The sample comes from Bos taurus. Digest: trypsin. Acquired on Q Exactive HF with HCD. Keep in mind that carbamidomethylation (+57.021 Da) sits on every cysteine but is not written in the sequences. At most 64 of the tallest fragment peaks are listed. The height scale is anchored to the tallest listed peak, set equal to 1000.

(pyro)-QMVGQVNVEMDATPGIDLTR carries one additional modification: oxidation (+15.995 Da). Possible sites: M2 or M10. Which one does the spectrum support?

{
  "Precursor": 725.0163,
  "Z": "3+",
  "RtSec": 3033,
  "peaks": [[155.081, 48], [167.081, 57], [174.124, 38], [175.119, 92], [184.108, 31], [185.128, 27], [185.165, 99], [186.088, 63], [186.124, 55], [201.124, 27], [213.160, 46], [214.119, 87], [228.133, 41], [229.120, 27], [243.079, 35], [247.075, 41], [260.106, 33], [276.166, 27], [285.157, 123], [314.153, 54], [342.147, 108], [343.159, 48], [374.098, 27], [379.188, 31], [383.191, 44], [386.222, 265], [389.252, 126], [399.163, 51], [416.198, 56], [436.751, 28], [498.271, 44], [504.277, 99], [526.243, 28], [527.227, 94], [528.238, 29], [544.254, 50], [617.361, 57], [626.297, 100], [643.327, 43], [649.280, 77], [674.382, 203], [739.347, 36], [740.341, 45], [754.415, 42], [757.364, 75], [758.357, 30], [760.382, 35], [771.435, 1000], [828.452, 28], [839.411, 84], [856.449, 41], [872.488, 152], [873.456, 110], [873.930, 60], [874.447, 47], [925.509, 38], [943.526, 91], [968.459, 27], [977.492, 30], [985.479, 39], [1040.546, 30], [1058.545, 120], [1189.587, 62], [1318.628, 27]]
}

b3 at 342.147, b5 at 527.227 and b6 at 626.297: consistent with M10, not with M2. Site = M10; peptide = (pyro)-QMVGQVNVEM(ox)DATPGIDLTR.

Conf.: 99%
Fragment assignments:
* 175.119 = y1 +R
* 276.166 = y2 +T
* 389.252 = y3 +L
* 504.277 = y4 +D
* 617.361 = y5 +I
* 674.382 = y6 +G
* 771.435 = y7 +P
* 386.222 = y7^2
* 872.488 = y8 +T
* 436.751 = y8^2
* 943.526 = y9 +A
* 1058.545 = y10 +D
* 243.079 = b2 +(pyro)-QM
* 342.147 = b3 +V
* 527.227 = b5 +GQ
* 626.297 = b6 +V
* 740.341 = b7 +N
* 839.411 = b8 +V
* 968.459 = b9 +E
* 186.124 = y3-18^2
* 754.415 = y7-17
* 925.509 = y9-18
* 1040.546 = y10-18
* 314.153 = a3
* 155.081 = int. PG
* 186.088 = int. GQ
* 201.124 = int. VE-28
* 214.119 = int. VN
* 228.133 = int. QV
* 229.120 = int. VE
* 285.157 = int. VGQ
* 343.159 = int. NVE
* 383.191 = int. PGID
* 416.198 = int. MVGQ